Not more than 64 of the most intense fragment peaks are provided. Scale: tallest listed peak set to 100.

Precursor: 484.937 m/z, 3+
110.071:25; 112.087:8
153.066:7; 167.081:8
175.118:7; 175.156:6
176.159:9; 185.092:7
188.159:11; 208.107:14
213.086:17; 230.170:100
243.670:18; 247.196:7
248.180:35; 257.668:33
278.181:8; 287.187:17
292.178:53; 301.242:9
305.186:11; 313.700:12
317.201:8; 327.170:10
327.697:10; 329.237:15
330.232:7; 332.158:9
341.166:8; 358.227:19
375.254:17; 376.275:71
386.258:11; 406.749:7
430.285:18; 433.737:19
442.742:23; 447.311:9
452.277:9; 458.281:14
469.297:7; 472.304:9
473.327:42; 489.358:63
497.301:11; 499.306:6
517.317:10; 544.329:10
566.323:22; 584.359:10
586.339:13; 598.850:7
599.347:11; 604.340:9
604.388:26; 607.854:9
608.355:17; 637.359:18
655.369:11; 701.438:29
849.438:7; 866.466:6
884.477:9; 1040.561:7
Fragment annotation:
y1 376.275
y2 489.358
y3 604.388
y4 701.438
b1 358.227
b2++ 257.668
b3++ 341.166
y7-H3PO4++ 499.306
b2-NH3 497.301
b3-H3PO4++ 292.178
b3-H2O++ 332.158
b4-H3PO4++ 327.697
b6-H3PO4 866.466
b6-H3PO4++ 433.737
a1 330.232
p-H3PO4+++ 452.277
imm(R-NH3) 112.087
whole tag 230.170
Top candidate: (tmt)-QRS(ph)APDLK(tmt)
P(correct): 0.99
PTMs: a TMT 6/10/11-plex tag on the N-terminus, phosphorylation on S3 and a TMT 6/10/11-plex tag on K8; Chemical formula: C54[13C]8H108N15[15N]2O20P; Monoisotopic mass: 1451.7903 Da; Share of listed intensity explained: 45%; Protein match: Kinesin-like protein KIF1C (KIF1C, O43896); Residues: 1090-1097; Measured neutral mass: 1451.789 Da; Residues whose order the peaks leave open: none

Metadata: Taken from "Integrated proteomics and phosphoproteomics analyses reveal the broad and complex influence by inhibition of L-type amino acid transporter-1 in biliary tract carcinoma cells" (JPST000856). Species: Homo sapiens. Conditions of this sample: strain: KKU-100; material: biliary tract cancer cells; extract: IMAC phosphopeptide enrichment. Proteins were subjected to digestion with trypsin. What were the spectra measured on? Q Exactive.